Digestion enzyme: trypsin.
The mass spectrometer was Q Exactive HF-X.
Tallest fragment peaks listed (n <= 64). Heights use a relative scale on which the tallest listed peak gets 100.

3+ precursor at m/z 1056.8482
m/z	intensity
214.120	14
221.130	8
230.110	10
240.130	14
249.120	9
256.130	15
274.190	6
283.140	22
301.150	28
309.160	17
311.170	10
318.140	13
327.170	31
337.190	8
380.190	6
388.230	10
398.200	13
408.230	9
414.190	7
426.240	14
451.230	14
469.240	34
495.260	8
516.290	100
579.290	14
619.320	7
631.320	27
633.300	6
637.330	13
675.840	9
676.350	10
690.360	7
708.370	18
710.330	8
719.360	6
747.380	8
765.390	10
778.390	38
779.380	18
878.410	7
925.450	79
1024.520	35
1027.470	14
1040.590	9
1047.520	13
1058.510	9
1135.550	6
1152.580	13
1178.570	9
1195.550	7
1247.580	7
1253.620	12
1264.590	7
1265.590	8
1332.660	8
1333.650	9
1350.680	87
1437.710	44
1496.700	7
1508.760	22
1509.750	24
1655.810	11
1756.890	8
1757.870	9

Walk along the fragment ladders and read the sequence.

The precursor sits at m/z 1056.8482 with charge 3+, so the neutral mass is 3167.523 Da.

y ions: C-terminus first, starting mass water plus a proton (19.018):
y2 274.190: +255.172 = possibly R + V (order not shown)
y3 388.230: +114.040 = N
y? 516.290: +128.060 = possibly Q, or A + G (order not shown)
y? 631.320: +115.030 = D
y? 778.390: +147.070 = F
y? 925.450: +147.060 = F
y? 1024.520: +99.070 = V
y? 1152.580: +128.060 = Q
y? 1253.620: +101.040 = T
y? 1350.680: +97.060 = P
y? 1437.710: +87.030 = S
y? 1508.760: +71.050 = A
y? 1655.810: +147.050 = F
Spacing between the final y ion and MH+: 1512.72 = an unassigned stretch

The b ions, taken from the N-terminus, build up from a proton (1.007):
b? 214.120: +213.113 = possibly G + R, or N + V (order not shown)
b? 301.150: +87.030 = S
b? 398.200: +97.050 = P
b? 469.240: +71.040 = A
b? 637.330: +168.090 = possibly A + P (order not shown)
b? 708.370: +71.040 = A
b? 765.390: +57.020 = G
b? 1047.520: +282.130 = an unassigned stretch
b? 1178.570: +131.050 = M
b? 1265.590: +87.020 = S

Given the precursor mass, the b ion at 1265.590 and the y ion at 1655.810 break bonds that are 248.14 apart: an unassigned stretch

The steps fix [gap 213.113]SPA[gap 168.090]AG[gap 282.130]MS[gap 248.14]FASPTQVFFD[gap 128.060]N[gap 255.172], where a mass stands for residues that they leave open.

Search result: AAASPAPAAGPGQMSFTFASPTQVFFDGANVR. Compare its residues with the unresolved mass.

The gap of 213.113 is AAA, calculated 213.111.
The gap of 168.090 is PA, calculated 168.090.
The gap of 282.130 is PGQ, calculated 282.133.
The gap of 248.14 is FT, calculated 248.116.
The gap of 128.060 is GA, calculated 128.059.
The gap of 255.172 is VR, calculated 255.170.
Whole peptide: calculated 3167.513 Da, measured 3167.523.

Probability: 99%
Fragment ions: {"y5": 516.290, "y12": 1350.680, "y8": 925.450, "y13": 1437.710, "y7": 778.390, "y9": 1024.520, "b6": 469.240, "b4": 301.150, "y6": 631.320, "b4-H2O": 283.140, "y14": 1508.760, "b9": 708.370, "internal ASP": 256.130, "b3": 214.120, "b6-H2O": 451.230, "y10": 1152.580, "b5": 398.200, "b13": 1047.520, "b8": 637.330, "y11": 1253.620, "y15": 1655.810, "y3": 388.230, "internal APAA": 311.170, "b10": 765.390, "b14": 1178.570, "y12-NH3": 1333.650, "y12++": 675.840, "y12-H2O": 1332.660, "b15": 1265.590, "y16": 1756.890, "b10-H2O": 747.380, "b9-H2O": 690.360, "b15-H2O": 1247.580, "b8-H2O": 619.320, "b17-NH3": 1496.700, "y10-NH3": 1135.550, "y13++": 719.360, "y2": 274.190, "b5-H2O": 380.190}